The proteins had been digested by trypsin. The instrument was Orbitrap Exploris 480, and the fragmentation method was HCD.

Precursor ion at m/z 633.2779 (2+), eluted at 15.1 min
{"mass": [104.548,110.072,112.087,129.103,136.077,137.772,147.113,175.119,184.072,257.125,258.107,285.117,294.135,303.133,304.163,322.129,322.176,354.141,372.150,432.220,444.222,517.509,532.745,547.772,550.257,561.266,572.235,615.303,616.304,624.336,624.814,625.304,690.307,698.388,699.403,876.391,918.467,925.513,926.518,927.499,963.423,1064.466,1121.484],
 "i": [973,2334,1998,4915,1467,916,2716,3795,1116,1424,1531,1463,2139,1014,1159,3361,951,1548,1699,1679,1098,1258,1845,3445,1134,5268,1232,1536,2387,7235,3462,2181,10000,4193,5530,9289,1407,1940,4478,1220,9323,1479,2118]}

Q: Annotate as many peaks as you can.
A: y1 +R (175.119); y2 +E (304.163); y3 +Q (432.220); y4 +E (561.266); y5 +E (690.307); y6 +W (876.391); y7 +S (963.423); y8 +T (1064.466); y8^2+ (532.745); y9 +G (1121.484); b4 (303.133); b3-18 (184.072); b4-18 (285.117); b5-18 (372.150); internal-EQ (258.107); immonium R-17 (112.087)

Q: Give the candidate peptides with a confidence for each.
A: GSGTSWEEQER (prob. 99%)

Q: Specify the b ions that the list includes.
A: b4.

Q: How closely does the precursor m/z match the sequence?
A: The computed m/z is 633.2733; the error is therefore +7.3 ppm.